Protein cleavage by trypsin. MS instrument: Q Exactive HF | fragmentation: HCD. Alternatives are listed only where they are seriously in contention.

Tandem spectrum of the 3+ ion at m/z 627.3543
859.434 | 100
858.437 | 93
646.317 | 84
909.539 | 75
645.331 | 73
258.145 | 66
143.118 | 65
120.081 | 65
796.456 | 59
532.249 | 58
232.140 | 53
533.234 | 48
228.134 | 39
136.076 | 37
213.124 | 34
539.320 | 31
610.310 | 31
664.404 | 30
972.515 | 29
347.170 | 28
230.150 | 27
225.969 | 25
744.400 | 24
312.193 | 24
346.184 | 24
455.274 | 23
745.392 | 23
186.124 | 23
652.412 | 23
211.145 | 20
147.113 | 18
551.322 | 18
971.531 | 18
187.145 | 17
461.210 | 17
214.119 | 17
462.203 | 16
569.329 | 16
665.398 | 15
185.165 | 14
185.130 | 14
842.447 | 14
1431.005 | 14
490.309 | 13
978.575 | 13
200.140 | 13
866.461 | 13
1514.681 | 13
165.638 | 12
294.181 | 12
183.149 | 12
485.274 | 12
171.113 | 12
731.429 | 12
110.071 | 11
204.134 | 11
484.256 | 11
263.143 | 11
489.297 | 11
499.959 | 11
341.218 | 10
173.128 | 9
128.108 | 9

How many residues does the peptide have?
Residue count: 17.

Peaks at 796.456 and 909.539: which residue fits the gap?
Between the peaks lies a gap of 113.083, matching leucine or isoleucine (L/I), for which the residue mass is 113.084.

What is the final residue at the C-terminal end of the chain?
Arginine, symbol R.

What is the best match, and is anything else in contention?
[Carbamidomethyl]-LSPITINLINVLADNGR [0.85]

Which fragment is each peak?
143.118 is a1 | 171.113 is b1 | 183.149 is PI-CO internal | 185.130 is LA internal | 186.124 is NV-CO internal | 200.140 is IN-CO internal | 211.145 is PI internal | 214.119 is NV internal | 228.134 is IN internal | 230.150 is a2 | 232.140 is y2 | 258.145 is b2 | 294.181 is PIT-H2O internal | 312.193 is PIT internal | 341.218 is INL internal | 346.184 is y3 | 461.210 is y4 | 532.249 is y5 | 539.320 is PITIN internal | 551.322 is b5-H2O | 569.329 is b5 | 645.331 is y6 | 664.404 is b6-H2O | 744.400 is y7 | 796.456 is b7 | 858.437 is y8 | 859.434 is y8 13C | 909.539 is b8 | 971.531 is y9

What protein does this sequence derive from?
ATP synthase peripheral stalk subunit OSCP, mitochondrial (atp5po, A0A2U9C7U9), residues 131 to 147 (other genes whose proteins hold it: 1).